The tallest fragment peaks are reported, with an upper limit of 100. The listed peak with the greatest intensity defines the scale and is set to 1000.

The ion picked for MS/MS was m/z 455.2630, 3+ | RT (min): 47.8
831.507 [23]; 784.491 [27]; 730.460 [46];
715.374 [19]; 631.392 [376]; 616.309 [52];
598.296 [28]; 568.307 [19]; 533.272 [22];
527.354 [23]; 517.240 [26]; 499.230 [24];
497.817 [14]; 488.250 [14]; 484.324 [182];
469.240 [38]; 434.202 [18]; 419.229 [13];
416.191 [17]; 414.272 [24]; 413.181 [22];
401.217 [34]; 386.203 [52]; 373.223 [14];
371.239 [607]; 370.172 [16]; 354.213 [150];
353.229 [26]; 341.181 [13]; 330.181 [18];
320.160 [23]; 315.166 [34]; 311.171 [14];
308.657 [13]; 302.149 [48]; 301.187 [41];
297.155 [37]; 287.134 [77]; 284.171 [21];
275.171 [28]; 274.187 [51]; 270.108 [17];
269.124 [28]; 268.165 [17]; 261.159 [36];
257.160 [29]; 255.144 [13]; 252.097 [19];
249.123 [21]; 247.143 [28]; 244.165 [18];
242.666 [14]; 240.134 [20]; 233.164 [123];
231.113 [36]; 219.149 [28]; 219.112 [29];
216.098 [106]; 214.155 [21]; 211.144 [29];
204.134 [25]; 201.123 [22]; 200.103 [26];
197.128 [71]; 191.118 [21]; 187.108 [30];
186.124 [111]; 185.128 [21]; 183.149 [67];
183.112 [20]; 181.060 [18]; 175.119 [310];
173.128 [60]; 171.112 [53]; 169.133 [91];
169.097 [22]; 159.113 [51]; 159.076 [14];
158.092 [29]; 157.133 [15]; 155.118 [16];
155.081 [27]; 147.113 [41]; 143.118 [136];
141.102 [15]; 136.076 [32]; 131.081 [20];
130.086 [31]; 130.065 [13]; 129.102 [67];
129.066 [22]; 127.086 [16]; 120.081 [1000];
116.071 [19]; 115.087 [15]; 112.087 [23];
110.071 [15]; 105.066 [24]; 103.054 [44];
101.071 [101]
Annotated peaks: y1 +R = 175.119 | y2 +V = 274.187 | y3 +P = 371.239 | y3^2 = 186.124 | y4 +L = 484.324 | y4^2 = 242.666 | y5 +F = 631.392 | y6 +V = 730.460 | y7 +T = 831.507 | b2 +VS = 187.108 | b3 +Q = 315.166 | b4 +A = 386.203 | b5 +F = 533.272 | y1-NH3 = 158.092 | y2-NH3 = 257.160 | y3-H2O = 353.229 | y3-NH3 = 354.213 | b2-H2O = 169.097 | b3-H2O = 297.155 | b6-H2O = 616.309 | b7-H2O = 715.374 | a2 = 159.113 | int(PV-CO) = 169.133 | int(TV-CO) = 173.128 | int(TV-H2O) = 183.112 | int(LP-CO) = 183.149 | int(AF-CO) = 191.118 | int(PV) = 197.128 | int(QA) = 200.103 | int(TV) = 201.123 | int(LP) = 211.144 | int(SQ) = 216.098 | int(AF) = 219.112 | int(VF-CO) = 219.149 | int(FT-H2O) = 231.113 | int(FL-CO) = 233.164 | int(VF) = 247.143 | int(FT) = 249.123 | int(FL) = 261.159 | int(SQA-H2O) = 269.124 | int(SQA) = 287.134 | int(AFT-H2O) = 302.149 | int(AFT) = 320.160 | int(AFTV) = 419.229 | int(SQAF) = 434.202 | imm. Q = 101.071 | imm. R-NH3 = 112.087 | imm. F = 120.081
ID: VSQAFTVFLPVR
Probability: 99%
Modified residues: none
Calculated monoisotopic mass: 1362.7660 Da
Backbone bonds with an ion: 10 of 11
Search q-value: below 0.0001
Protein: GMP synthase [glutamine-hydrolyzing] (guaA, B6EGZ6)
Location: 436-447
Precursor neutral mass: 1362.767 Da
Order not fixed by the main ion series: V1-S2

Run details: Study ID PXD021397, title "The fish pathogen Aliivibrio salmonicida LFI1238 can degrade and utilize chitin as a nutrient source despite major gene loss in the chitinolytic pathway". Source organism: Aliivibrio salmonicida LFI1238. Experimental condition: strain: LFI1238; medium: minimal medium with 1% beta-chitin as sole carbon source; time: mid-exponential phase. Protein cleavage by trypsin. Fragmentation: HCD; instrument: Q Exactive.